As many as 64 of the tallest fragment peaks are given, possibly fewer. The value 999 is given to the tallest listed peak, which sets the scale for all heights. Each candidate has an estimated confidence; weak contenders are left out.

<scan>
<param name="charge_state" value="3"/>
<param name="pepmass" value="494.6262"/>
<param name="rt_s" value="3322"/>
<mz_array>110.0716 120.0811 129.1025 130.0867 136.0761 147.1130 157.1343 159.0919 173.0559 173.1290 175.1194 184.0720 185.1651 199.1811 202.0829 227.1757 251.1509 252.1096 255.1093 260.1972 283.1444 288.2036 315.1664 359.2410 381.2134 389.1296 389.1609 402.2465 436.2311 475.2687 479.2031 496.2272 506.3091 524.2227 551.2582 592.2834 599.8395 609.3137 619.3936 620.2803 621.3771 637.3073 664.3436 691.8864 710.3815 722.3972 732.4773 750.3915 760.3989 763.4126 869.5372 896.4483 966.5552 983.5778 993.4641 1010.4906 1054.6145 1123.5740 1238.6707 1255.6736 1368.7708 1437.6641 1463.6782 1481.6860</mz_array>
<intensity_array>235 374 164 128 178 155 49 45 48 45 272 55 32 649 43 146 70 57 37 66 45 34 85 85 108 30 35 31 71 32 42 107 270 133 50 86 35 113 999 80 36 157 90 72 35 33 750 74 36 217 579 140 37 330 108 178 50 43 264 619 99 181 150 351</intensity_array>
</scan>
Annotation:
- 110.07: Imm-H
- 120.08: Imm-F
- 175.12: y1
- 184.07: int(GGS-H2O)
- 199.18: a2
- 202.08: int(GGS)
- 227.18: b2
- 251.15: int(HI)
- 252.11: int(NH)
- 288.20: y2
- 315.17: int(LGGS)
- 359.24: y3
- 436.23: int(ANHI)
- 506.31: y4
- 599.84: y11++
- 619.39: y5
- 722.40: a8
- 732.48: y6
- 750.39: b8
- 869.54: y7
- 966.56: y8-NH3
- 983.58: y8
- 1054.61: y9
- 1238.67: y12-NH3
- 1368.77: y13
Top candidate: ILGGSANHILFALR (99%)
Modifications: none | Elemental formula: C68H112N20O17 | Intensity explained: 57% | Backbone bonds with an ion: 12 of 13 | From protein: Uncharacterized protein (FUT82_03575, A0AAE6M774) | Location: 285-298 | Neutral mass: 1480.857 Da | Order not fixed by the main ion series: G4-S5

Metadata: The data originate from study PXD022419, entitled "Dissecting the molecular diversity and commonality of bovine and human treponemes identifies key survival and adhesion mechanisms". Experimental condition: organism: Treponema phagedenis; material: cell pellet. The protein sample was treated with trypsin for digestion. For these measurements the instrument was Q Exactive.